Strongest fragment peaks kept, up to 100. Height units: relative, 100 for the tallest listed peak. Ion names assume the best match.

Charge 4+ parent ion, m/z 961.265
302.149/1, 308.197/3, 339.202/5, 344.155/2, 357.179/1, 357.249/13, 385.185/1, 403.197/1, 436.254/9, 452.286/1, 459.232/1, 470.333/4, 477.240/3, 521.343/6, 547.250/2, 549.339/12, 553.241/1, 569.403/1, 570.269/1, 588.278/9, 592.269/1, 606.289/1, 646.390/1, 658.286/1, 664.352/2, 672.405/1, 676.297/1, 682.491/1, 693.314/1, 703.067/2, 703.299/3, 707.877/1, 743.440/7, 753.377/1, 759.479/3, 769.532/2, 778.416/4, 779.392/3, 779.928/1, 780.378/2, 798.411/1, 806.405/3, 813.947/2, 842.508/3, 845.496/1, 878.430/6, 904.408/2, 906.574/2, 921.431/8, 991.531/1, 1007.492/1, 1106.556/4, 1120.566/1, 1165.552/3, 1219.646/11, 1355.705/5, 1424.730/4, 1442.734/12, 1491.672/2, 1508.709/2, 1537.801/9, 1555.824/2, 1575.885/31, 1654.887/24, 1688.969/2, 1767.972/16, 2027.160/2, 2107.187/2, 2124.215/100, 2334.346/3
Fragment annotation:
357.249 → y3 +PLK
470.333 → y4 +L
569.403 → y5 +V
682.491 → y6 +I
906.574 → y8 +HS
1575.885 → y14
1688.969 → y15 +I
2027.160 → y18 +PLQ
2124.215 → y19 +P
2334.346 → y21 +PL
693.314 → b7
806.405 → b8 +L
921.431 → b9 +D
1165.552 → b11 +PF
1508.709 → b15
779.928 → y14-NH3²⁺
2107.187 → y19-NH3
357.179 → b4-H2O
676.297 → b7-NH3
904.408 → b9-NH3
1491.672 → b15-NH3
302.149 → int. PFG
308.197 → int. PLP
339.202 → int. QPL
344.155 → int. GTGQ
403.197 → int. PFGT
436.254 → int. QPLP
452.286 → int. PLQI
549.339 → int. PPLQI
588.278 → int. PFGTGQ
646.390 → int. PLPPLQ
Interpretation: LSSSFGNLDPFGTGQPLPPLQIPQQTSQHSIVLPLK
Reliability: 90%
Also possible: none
Modified residues: none
Formula: C175H277N45O52
Intensity explained: 60%
Bonds covered: 14 of 35

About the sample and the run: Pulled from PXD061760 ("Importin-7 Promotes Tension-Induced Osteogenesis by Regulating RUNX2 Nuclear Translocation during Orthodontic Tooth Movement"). Source organism: Rattus norvegicus. Conditions of this sample: material: bone marrow mesenchymal stem cells (lysate); pull-down: anti-IPO7 antibody; extract: immunoprecipitate. The protease used was trypsin. The measurements were made on Q Exactive. Fragments with a clear isotope pattern were recalculated as singly charged ions.